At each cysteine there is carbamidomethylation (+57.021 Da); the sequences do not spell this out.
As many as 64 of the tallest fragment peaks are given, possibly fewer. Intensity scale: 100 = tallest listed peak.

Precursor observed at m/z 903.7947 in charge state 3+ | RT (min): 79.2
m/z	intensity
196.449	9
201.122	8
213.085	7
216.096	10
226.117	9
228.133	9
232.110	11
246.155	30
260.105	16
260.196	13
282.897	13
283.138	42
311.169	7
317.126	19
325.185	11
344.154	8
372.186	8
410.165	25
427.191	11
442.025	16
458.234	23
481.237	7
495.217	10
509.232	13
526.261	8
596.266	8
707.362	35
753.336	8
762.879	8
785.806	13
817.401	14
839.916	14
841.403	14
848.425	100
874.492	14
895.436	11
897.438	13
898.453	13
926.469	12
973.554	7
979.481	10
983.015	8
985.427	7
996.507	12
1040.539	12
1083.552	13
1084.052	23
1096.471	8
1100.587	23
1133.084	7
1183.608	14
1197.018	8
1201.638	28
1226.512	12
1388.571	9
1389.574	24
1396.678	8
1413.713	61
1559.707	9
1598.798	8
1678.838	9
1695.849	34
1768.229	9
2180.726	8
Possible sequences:
1. QSQTVSNLGVPGQPDTPEVTREELK - high, 99%
Elemental formula: C114H189N33O43
Theoretical neutral mass: 2708.3617 Da
Mass error: +0.2 ppm
Backbone bonds with an ion: 13 of 24
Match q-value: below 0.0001
Precursor neutral mass: 2708.362 Da
Labelled peaks:
ion	m/z
int(TV)	201.122
int(PD)	213.085
b2	216.096
int(QP)	226.117
int(NL)	228.133
y2	260.196
int(PGQ)	283.138
int(GVPG)	311.169
b3	344.154
int(SNLG)	372.186
b4-H2O	427.191
int(PGQPD)	495.217
b5-H2O	526.261
int(PGQPDT)	596.266
y12++	707.362
y13-NH3++	762.879
y15-NH3++	839.916
b8-NH3	841.403
y15++	848.425
y7	874.492
b9-H2O	897.438
y17++	926.469
y18++	983.015
b10-H2O	996.507
y20++	1083.552
y20++ M+1	1084.052
y9	1100.587
y21++	1133.084
y22++	1183.608
y10	1201.638
y12-NH3	1396.678
y12	1413.713
y14	1598.798
y15-NH3	1678.838
y15	1695.849

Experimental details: Species sampled: Sparus aurata. Conditions of this sample: material: skin mucus; treatment: repeated net-handling. enzyme=trypsin. Instrument = Q Exactive.